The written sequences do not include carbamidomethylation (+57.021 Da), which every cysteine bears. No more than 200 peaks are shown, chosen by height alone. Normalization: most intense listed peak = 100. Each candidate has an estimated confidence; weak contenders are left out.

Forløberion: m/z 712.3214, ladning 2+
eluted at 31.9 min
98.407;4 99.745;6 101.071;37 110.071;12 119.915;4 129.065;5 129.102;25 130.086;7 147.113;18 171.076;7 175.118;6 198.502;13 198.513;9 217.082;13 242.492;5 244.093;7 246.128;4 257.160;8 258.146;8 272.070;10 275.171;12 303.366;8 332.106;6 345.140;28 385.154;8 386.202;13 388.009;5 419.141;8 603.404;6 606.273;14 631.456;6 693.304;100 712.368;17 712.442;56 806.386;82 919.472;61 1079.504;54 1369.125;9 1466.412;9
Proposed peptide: TDQCLLSSDEQK (high)
Molecular formula: C56H94N16O25S | Calculated mass: 1422.6297 Da | Error: -1.0 ppm | Bond coverage: 8 of 11
Interpreted peaks:
| m/z | ion |
|---|---|
| 101.071 | immonium Q |
| 129.102 | y1-H2O |
| 130.086 | y1-NH3 |
| 147.113 | y1 |
| 217.082 | b2 |
| 244.093 | int. DQ |
| 257.160 | y2-H2O |
| 258.146 | y2-NH3 |
| 275.171 | y2 |
| 332.106 | int. SDE |
| 345.140 | b3 |
| 386.202 | y3-H2O |
| 419.141 | int. SSDE |
| 606.273 | y5 |
| 693.304 | y6 |
| 806.386 | y7 |
| 919.472 | y8 |
| 1079.504 | y9 |

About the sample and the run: In terms of species, the sample is from Schistosoma mansoni. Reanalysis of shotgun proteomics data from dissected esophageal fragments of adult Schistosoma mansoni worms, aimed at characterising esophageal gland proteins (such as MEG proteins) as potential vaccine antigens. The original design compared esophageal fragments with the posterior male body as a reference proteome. Experimental condition: material: esophageal fragment of adult worm; time: adult, 45 days after mouse infection. The enzyme used for digestion was trypsin. Instrument for these spectra: Q Exactive HF.